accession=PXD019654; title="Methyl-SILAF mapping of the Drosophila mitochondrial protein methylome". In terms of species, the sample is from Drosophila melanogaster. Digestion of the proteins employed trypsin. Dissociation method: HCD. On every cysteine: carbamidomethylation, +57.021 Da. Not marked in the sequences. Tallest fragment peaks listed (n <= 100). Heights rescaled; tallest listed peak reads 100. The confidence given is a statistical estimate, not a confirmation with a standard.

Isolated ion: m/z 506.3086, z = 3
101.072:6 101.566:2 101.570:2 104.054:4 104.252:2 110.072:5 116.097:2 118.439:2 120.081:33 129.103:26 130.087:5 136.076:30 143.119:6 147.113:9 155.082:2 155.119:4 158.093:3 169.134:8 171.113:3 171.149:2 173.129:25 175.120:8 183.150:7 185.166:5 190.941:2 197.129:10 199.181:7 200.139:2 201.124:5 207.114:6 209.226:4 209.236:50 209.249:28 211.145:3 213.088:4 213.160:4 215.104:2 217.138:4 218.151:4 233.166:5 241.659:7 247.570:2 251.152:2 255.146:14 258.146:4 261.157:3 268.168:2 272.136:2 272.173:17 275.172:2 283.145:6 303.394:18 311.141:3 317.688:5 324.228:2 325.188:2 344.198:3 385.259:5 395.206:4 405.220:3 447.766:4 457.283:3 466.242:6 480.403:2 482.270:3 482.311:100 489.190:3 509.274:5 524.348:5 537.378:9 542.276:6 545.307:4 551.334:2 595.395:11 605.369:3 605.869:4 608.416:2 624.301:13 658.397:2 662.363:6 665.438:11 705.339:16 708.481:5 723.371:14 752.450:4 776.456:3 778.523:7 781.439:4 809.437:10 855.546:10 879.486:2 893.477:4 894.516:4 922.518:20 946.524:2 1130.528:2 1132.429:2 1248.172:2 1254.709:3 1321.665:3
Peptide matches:
#1 AKEHPVFLLPLPR, probability 99%
Modifications: none | Theoretical neutral mass: 1515.8926 Da | Mass error: +7.5 ppm | Intensity explained: 37% | Backbone bonds with an ion: 9 of 12 | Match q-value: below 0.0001
Peak labels: 482.31 y4+, 120.08 Imm-F, 922.52 b8+, 272.17 y2+, 255.15 y2-NH3+, 595.40 y5+, 809.44 b7+, 855.55 y7+, 175.12 y1+, 241.66 y4++, 466.24 b4+, 662.36 b6+, 110.07 Imm-H, 385.26 y3+, 708.48 y6+, 395.21 KEH internal, 781.44 a7+, 158.09 y1-NH3+, 405.22 b7++, 457.28 PVFL internal, 344.20 PVF internal, 324.23 LLP internal, 200.14 b2+